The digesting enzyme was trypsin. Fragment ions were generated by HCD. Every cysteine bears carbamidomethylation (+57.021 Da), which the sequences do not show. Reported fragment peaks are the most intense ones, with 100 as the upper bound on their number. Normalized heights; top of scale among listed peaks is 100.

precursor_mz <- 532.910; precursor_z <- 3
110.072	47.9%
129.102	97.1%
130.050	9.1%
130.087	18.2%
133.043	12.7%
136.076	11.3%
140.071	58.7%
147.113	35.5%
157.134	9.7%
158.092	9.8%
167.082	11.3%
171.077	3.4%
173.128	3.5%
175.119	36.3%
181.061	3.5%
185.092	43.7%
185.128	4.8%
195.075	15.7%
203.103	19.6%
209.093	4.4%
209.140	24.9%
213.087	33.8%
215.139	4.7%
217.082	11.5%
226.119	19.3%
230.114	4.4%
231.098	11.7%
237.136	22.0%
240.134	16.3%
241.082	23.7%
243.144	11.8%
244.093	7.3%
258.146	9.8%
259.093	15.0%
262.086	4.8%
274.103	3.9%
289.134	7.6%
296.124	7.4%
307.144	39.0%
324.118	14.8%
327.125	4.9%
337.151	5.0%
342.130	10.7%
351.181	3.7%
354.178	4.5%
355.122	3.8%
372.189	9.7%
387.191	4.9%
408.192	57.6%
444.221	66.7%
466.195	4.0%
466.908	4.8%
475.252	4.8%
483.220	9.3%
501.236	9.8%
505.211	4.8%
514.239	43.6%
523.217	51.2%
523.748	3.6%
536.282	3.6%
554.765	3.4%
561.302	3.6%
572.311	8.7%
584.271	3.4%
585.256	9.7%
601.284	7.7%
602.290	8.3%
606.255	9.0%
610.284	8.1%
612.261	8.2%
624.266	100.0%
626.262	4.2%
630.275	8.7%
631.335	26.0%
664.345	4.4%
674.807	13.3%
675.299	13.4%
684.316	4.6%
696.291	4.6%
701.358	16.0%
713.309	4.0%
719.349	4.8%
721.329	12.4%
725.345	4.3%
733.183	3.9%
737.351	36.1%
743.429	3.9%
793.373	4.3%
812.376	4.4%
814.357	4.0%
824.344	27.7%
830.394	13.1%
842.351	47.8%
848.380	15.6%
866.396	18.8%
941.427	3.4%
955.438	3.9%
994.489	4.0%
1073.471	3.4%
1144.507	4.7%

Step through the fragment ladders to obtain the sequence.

Precursor record: m/z 532.910 | charge 3+ | neutral mass 1595.708 Da.

The y-ion series, read from the C-terminus, with a start of 19.018 (water plus a proton):
y1 147.113: +128.095 = K
y2 307.144: +160.031 = C(+57.02)
y3 408.192: +101.048 = T
y4 523.217: +115.025 = D
y5 624.266: +101.049 = T
y6 737.351: +113.085 = L/I
y7 866.396: +129.045 = E
y8 994.489: +128.093 = K
MH+ minus the last y ion: 602.23 = a gap (residues unknown)

From these steps alone: {602.23}KELTDTCK. Mass does not tell L from I, so L stands for either.

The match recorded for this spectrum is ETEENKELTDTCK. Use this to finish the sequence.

ETEEN weighs 602.218, for the gap of 602.23.
Peptide mass: 1595.698 Da (calculated).

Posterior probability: 99%
Ions assigned:
129.102 y1-H2O
130.087 y1-NH3
133.043 C(cam) immonium
147.113 y1
203.103 a2
213.087 b2-H2O
231.098 b2
289.134 y2-H2O
307.144 y2
342.130 b3-H2O
354.178 int. ENK-H2O
372.189 int. ENK
408.192 y3
505.211 y4-H2O
523.217 y4
554.765 y9++
606.255 y5-H2O
610.284 y10-H2O++
624.266 y5
674.807 y11-H2O++
675.299 y11-NH3++
713.309 b6-H2O
737.351 y6
842.351 b7-H2O
848.380 y7-H2O
866.396 y7
955.438 b8-H2O
994.489 y8